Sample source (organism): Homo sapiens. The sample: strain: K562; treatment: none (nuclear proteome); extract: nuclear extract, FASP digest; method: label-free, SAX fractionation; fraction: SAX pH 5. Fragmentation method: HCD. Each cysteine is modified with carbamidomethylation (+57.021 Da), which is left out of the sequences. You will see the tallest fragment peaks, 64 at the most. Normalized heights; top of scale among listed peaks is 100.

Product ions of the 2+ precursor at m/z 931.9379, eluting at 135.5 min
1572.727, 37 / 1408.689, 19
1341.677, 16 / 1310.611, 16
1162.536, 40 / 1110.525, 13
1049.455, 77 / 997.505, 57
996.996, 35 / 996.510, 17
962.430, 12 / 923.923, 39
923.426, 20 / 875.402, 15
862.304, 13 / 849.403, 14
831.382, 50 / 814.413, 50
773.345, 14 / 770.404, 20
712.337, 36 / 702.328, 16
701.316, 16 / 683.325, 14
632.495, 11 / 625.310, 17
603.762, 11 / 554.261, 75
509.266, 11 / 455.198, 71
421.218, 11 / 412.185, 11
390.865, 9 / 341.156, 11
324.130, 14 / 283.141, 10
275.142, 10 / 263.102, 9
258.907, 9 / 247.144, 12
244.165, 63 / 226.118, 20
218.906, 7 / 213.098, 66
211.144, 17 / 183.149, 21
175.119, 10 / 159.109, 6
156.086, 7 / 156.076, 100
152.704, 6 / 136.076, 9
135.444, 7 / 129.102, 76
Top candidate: KYFDFLSSYSAVNQGH
Conf.: 0.99
Modified residues: none | Elemental formula: C86H119N21O26 | Error: -1.2 ppm | Explained intensity: 52% | Bonds covered: 11 of 15 | Protein match: Ornithine aminotransferase, mitochondrial (OAT, P04181) | Residues: 77-92 | Organism: Homo sapiens | Neutral mass: 1861.861 Da | Residues whose order the peaks leave open: K1-D4, A11-V12
Peak assignments: 156.076: y_1 +H; 213.098: y_2 +G; 341.156: y_3 +Q; 455.198: y_4 +N; 625.310: y_6 +AV; 712.337: y_7 +S; 875.402: y_8 +Y; 962.430: y_9 +S; 1049.455: y_10 +S; 1162.536: y_11 +L; 554.261: b_4; 814.413: b_6 +FL; 1408.689: b_12; 324.130: y_3-NH3; 275.142: b_2-NH3; 421.218: b_3-H2O; 683.325: b_5-H2O; 923.426: precursor-NH3²⁺; 263.102: int(FD); 136.076: immonium Y; 923.923: precursor-NH3²⁺+i